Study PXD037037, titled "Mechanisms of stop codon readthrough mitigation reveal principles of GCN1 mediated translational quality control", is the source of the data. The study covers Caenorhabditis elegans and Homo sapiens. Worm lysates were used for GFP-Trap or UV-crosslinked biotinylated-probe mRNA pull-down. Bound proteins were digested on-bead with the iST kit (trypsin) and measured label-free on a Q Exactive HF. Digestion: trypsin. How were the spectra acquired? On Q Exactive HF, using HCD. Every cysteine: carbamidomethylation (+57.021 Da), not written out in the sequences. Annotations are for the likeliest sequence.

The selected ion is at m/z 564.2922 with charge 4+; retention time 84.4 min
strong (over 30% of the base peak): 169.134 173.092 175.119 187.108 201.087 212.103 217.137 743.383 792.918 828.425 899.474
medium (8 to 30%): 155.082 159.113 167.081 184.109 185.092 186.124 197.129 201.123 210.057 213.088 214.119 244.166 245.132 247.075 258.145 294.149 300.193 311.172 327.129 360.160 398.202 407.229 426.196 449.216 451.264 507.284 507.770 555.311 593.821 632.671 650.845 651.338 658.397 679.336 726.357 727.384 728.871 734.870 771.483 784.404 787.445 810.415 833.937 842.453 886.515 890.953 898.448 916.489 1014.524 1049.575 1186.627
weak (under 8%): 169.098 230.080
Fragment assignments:
658.397,y6
771.483,y7 +I
886.515,y8 +D
1049.575,y9 +Y
1186.627,y10 +H
593.821,y10^2+
650.845,y11^2+ +N
743.383,y13^2+ +GQ
792.918,y14^2+ +V
842.453,y15^2+ +V
899.474,y16^2+ +N
245.132,b2 +IM
360.160,b3 +D
258.145,y2-NH3
734.870,y13-NH3^2+
784.404,y14-NH3^2+
833.937,y15-NH3^2+
890.953,y16-NH3^2+
217.137,a2
311.172,internal-PNV
327.129,internal-DPN
Peptide: IMDPNVVGQNHYDIARGVQK (99%)
PTMs: none | Precursor neutral mass: 2253.140 Da | Residues the ladder does not order: I1-M2, G8-Q9, A15-K20